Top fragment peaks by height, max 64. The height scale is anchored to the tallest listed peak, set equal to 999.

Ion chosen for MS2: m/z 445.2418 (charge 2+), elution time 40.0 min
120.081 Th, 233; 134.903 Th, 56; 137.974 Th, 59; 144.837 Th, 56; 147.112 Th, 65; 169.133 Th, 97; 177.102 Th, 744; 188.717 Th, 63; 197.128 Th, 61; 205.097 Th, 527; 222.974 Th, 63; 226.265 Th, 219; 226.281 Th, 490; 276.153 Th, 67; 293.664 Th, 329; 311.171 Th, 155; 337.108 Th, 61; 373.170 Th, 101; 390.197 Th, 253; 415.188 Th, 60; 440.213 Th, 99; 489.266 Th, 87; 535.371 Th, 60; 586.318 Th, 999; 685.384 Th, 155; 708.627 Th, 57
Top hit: GFVPVNEK
Probability correct: 0.99
Elemental formula: C41H64N10O12
Error: -1.7 ppm
Source protein: Dihydrolipoyl dehydrogenase (CHLRE_01g016514v5, A0A2K3E5S1)
Position in protein: 383-390
Organism: Chlamydomonas reinhardtii
Stretches of unproven order: G1-F2
Labelled peaks:
586.318 y5
177.102 a2
205.097 b2
293.664 y5++
390.197 y3
120.081 immonium F
311.171 int PVN
685.384 y6
373.170 y3-NH3
440.213 int PVNE
169.133 int VP-CO
489.266 y4
276.153 y2
147.112 y1
197.128 int VP

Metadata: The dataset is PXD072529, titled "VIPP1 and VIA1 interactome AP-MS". The study's record names Synechocystis sp. PCC 6803 and Chlamydomonas reinhardtii. Conditions of this sample: extract: co-immunoprecipitation eluate, in-gel trypsin digest. Protein cleavage by trypsin. Spectra were acquired by HCD fragmentation.